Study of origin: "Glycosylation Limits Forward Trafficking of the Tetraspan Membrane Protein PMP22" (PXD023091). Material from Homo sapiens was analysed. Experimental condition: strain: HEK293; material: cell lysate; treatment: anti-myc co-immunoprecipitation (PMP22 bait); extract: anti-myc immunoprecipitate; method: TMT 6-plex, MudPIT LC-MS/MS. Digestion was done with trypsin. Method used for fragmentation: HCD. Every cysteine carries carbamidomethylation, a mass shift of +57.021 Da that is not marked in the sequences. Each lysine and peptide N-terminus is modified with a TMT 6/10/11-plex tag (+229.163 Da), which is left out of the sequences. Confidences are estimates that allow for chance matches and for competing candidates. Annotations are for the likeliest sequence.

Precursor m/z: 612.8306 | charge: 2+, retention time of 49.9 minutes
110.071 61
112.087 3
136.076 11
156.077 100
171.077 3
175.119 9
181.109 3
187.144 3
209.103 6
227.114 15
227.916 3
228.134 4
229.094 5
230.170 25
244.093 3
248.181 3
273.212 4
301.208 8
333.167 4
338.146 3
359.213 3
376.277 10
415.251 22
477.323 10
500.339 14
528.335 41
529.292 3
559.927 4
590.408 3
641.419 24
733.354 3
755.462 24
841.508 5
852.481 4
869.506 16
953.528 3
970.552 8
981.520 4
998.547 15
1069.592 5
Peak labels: y1+ +H 156.077 | y2+ +A 227.114 | b1+ +A 301.208 | b2+ +N 415.251 | b3+ +L 528.335 | b4+ +L 641.419 | b5+ +N 755.462 | b6+ +N 869.506 | b7+ +E 998.547 | b8+ +A 1069.592 | y2-H2O+ 209.103 | y3-H2O+ 338.146 | b6-NH3+ 852.481 | b7-NH3+ 981.520 | a1+ 273.212 | a3+ 500.339 | a6+ 841.508 | a7+ 970.552 | internal-NL 228.134 | internal-NN 229.094 | internal-NE 244.093 | imm H 110.071 | tag ion 230.170
Best hit: ANLLNNEAH
Certainty: 99%
Runners-up: none in contention
Modifications: only the fixed ones
Elemental formula: C49[13C]4H86N15[15N]O17
Precursor mass error: +0.4 ppm
Share of listed intensity explained: 84%
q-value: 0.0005
Species: Homo sapiens
Precursor neutral mass: 1223.647 Da
Order taken from the database: none